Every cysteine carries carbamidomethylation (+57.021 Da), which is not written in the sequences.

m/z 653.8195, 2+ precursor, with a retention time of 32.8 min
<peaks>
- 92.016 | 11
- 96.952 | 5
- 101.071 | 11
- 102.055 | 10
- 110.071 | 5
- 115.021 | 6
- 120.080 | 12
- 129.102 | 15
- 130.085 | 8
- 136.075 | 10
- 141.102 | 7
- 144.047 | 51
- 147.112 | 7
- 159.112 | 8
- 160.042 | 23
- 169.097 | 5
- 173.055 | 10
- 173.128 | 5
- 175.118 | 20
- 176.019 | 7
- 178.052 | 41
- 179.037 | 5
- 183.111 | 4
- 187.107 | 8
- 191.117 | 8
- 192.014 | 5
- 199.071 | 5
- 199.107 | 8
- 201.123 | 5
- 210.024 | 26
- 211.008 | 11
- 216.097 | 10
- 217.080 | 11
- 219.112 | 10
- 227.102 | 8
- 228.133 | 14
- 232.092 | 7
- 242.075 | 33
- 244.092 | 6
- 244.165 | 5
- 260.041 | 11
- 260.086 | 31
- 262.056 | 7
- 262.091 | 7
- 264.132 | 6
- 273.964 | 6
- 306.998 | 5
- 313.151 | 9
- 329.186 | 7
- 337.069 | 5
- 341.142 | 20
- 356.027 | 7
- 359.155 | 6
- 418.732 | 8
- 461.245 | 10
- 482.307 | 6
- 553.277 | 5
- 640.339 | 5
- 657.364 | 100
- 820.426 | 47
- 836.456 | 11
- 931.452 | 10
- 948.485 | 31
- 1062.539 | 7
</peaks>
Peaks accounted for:
- 175.118: y1 +R
- 461.245: y4 +SQA
- 657.364: y6 +PV
- 329.186: y6²⁺
- 820.426: y7 +Y
- 948.485: y8 +Q
- 173.055: b2 +DG
- 260.086: b3 +S
- 359.155: b4 +V
- 640.339: y6-NH3
- 931.452: y8-NH3
- 242.075: b3-H2O
- 341.142: b4-H2O
- 232.092: a3
- 159.112: int(SV-CO)
- 169.097: int(SV-H2O)
- 187.107: int(SV)
- 216.097: int(SQ)
- 228.133: int(VQ)
- 101.071: immonium Q
- 136.075: immonium Y
Peptide candidates: {"DGSVQYPVSQAR": 0.99}
Molecular formula: C55H87N17O20 | Theoretical neutral mass: 1305.6313 Da | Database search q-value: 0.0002

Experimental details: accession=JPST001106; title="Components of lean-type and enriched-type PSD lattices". The study purifies postsynaptic density lattices from rat forebrain synaptic plasma membranes using different octylglucoside detergent concentrations, giving enriched-type and lean-type preparations. Shotgun proteomics of detergent-soluble and insoluble fractions identifies a minimum essential cytoskeleton, tubulin-based, and associated non-essential proteins. Sample conditions: organism: Rattus norvegicus. Protein cleavage by trypsin. Acquired on Q Exactive with HCD.